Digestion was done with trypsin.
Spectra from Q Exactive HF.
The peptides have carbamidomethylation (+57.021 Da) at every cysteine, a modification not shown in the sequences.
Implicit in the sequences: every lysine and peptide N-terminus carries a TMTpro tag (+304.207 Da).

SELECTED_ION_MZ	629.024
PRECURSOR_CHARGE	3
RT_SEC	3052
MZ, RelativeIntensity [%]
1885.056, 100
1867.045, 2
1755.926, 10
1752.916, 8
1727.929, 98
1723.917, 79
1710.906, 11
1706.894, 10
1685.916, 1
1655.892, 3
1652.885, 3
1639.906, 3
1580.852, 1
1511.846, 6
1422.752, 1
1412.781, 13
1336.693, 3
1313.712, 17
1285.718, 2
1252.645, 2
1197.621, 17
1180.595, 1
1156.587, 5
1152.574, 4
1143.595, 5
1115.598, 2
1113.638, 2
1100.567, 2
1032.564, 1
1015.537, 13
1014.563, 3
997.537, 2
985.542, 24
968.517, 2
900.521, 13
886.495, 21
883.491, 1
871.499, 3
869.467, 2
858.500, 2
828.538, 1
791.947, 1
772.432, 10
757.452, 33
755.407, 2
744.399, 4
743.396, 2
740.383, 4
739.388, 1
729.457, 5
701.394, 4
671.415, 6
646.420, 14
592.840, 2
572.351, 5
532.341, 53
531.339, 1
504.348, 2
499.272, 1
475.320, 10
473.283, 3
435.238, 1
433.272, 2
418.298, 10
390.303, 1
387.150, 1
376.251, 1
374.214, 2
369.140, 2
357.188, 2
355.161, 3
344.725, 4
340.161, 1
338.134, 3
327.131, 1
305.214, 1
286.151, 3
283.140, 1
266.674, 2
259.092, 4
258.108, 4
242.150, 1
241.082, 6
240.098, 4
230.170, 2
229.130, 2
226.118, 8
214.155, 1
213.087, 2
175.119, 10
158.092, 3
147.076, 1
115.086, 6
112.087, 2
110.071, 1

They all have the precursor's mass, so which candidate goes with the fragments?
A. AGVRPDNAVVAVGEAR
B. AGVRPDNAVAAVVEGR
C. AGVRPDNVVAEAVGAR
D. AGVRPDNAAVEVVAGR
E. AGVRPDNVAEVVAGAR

Candidate E: AGVRPDNVAEVVAGAR.

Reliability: 99%
Annotation:
precursor: 1885.056
b3: 532.341
y10: 985.542
b10: 1313.712
y12: 1197.621
b11: 1412.781
b6: 900.521
y1: 175.119
y8: 772.432
b4-NH3: 671.415
b12: 1511.846
y6: 572.351
y7: 701.394
b4++: 344.725
y13-NH3: 1336.693
y1-NH3: 158.092
b14: 1639.906
y3-NH3: 286.151
y9: 871.499
b7: 1014.563
y5: 473.283
y4: 374.214
y4-NH3: 357.188
b9++: 592.840
y11: 1100.567
a10: 1285.718
b2: 433.272
y10-NH3: 968.517
y15++: 755.407
Imm-R-NH3: 112.087
y2-NH3: 229.130
a3: 504.348
b7-NH3: 997.537
b8: 1113.638
b6-NH3: 883.491
int. PDN: 327.131
intact tag: 305.214
b13++: 791.947
b1: 376.251
y12-NH3: 1180.595
b7-NH3++: 499.272